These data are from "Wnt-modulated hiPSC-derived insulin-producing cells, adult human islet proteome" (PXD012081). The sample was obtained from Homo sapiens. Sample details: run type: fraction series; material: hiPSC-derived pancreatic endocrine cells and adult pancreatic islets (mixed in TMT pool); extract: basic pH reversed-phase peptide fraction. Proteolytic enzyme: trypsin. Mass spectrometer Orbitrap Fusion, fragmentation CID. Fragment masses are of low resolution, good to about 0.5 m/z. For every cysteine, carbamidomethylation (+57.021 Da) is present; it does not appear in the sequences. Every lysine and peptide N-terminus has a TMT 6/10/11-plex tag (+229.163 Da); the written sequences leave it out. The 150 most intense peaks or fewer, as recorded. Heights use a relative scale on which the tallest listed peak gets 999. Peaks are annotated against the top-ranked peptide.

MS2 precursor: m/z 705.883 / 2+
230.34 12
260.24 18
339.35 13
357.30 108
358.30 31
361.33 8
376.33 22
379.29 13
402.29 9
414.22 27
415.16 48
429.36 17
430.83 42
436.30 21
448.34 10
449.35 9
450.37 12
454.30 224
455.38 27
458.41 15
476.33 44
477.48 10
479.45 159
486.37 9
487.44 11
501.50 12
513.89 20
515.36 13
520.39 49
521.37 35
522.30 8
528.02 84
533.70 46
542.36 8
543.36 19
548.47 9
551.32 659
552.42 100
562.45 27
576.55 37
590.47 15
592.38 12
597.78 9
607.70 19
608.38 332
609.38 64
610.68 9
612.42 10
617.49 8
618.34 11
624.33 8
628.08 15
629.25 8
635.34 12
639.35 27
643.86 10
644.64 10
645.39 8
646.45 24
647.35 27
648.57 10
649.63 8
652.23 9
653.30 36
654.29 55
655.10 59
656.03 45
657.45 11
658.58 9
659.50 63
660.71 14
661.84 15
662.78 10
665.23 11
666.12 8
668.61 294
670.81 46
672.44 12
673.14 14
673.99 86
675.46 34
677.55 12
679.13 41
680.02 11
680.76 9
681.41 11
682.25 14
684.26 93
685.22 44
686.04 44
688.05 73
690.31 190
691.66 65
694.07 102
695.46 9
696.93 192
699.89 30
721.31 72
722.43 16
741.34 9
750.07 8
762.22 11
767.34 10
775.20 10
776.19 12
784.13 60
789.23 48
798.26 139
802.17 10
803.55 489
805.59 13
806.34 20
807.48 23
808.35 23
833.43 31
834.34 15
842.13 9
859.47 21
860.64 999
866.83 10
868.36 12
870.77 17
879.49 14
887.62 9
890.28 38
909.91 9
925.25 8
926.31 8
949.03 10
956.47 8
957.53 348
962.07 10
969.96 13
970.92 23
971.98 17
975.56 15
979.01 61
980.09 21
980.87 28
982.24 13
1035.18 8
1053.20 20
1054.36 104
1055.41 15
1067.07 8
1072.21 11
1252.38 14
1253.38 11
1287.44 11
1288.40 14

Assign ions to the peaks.
y4 (357.30) | y5 (454.30) | y6 (551.32) | y7 (608.38) | y8 (721.31) | b5 (690.31) | b6 (803.55) | b7 (860.64) | b8 (957.53) | y5-H2O (436.30) | p-H2O++ (696.93) | y5 iso1 (455.38) | y6 iso1 (552.42) | y7 iso1 (609.38) | y8 iso1 (722.43)

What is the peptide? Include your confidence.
{"QAGGFLGPPPPSG": "confident, 99%"}

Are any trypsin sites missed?
No site was missed.

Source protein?
Calcium load-activated calcium channel (TMCO1, Q9UM00), residues 224 to 236.